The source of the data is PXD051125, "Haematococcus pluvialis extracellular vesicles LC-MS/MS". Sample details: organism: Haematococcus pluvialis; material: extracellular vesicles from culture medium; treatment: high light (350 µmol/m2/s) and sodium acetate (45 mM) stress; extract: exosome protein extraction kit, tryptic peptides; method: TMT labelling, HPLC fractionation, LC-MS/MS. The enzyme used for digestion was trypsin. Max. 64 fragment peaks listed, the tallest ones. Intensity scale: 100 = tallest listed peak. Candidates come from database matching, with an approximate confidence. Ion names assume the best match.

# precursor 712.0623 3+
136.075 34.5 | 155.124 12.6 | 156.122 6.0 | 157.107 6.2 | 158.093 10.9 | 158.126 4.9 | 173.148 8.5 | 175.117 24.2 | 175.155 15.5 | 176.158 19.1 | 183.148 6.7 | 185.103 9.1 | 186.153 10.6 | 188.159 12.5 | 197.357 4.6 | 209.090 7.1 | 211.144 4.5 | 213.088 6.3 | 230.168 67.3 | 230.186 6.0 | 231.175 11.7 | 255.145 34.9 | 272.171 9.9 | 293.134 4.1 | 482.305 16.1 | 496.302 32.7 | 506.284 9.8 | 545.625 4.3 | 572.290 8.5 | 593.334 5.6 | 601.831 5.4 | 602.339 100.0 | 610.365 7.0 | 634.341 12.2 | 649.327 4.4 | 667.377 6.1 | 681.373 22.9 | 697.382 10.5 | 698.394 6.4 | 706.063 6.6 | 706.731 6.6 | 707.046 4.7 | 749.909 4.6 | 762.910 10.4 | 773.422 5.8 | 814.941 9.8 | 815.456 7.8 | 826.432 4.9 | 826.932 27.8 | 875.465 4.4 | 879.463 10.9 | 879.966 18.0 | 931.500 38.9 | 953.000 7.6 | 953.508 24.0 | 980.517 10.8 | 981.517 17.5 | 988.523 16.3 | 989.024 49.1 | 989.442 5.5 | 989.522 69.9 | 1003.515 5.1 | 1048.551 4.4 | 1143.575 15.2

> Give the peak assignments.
{"175.117": "y1 +R", "272.171": "y2 +P", "482.305": "y4 +PL", "610.365": "y5 +Q", "773.422": "y6 +Y", "931.500": "y8 +GT", "1143.575": "y10 +PD", "572.290": "y10^2", "814.941": "y12^2 +QK[TMT6plex]", "879.463": "y13^2 +E", "506.284": "b2 +[TMT6plex]-FE", "634.341": "b3 +Q", "496.302": "b4^2 +K[TMT6plex]", "602.339": "b6^2 +PD", "681.373": "b8^2 +GT", "762.910": "b9^2 +Y", "826.932": "b10^2 +Q", "875.465": "b11^2 +P", "980.517": "b13^2 +LP", "157.107": "y1-H2O", "158.093": "y1-NH3", "255.145": "y2-NH3", "593.334": "y5-NH3", "706.063": "prec-H2O^3", "183.148": "PL-CO internal", "211.144": "PL internal", "698.394": "QK[TMT6plex]PD internal", "136.075": "Y immonium", "230.168": "cleaved tag", "879.966": "y13^2 13C"}

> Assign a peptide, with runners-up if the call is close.
1. [TMT6plex]-FEQK[TMT6plex]PDGTYQPLPR: 0.99